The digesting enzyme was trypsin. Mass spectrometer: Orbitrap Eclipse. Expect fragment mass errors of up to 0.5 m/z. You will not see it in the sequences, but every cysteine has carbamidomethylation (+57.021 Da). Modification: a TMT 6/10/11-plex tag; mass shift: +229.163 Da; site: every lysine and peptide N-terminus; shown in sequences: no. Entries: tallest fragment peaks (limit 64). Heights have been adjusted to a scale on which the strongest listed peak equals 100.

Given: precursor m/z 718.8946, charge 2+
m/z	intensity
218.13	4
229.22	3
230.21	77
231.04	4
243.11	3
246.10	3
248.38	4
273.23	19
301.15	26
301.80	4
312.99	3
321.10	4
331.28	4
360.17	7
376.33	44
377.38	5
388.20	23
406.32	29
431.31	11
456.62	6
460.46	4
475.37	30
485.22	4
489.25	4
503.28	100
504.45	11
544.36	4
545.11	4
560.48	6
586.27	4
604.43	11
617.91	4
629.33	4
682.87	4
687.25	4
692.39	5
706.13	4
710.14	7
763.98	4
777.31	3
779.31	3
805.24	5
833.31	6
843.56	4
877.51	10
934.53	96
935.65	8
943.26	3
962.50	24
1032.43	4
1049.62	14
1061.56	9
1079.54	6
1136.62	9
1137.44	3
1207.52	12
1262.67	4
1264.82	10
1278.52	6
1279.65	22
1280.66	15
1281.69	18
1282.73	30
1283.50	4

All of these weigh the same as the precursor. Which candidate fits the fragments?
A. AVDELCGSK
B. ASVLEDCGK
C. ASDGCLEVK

ASDGCLEVK, listed as C.

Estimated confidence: very high, 99%
What each peak is:
376.33 → y1
475.37 → y2
604.43 → y3
877.51 → y5
934.53 → y6
1049.62 → y7
1136.62 → y8
301.15 → b1
388.20 → b2
503.28 → b3
833.31 → b6
962.50 → b7
1061.56 → b8
485.22 → b3-18
273.23 → a1
692.39 → a5
377.38 → y1+i
504.45 → b3+i
935.65 → y6+i
1137.44 → y8+i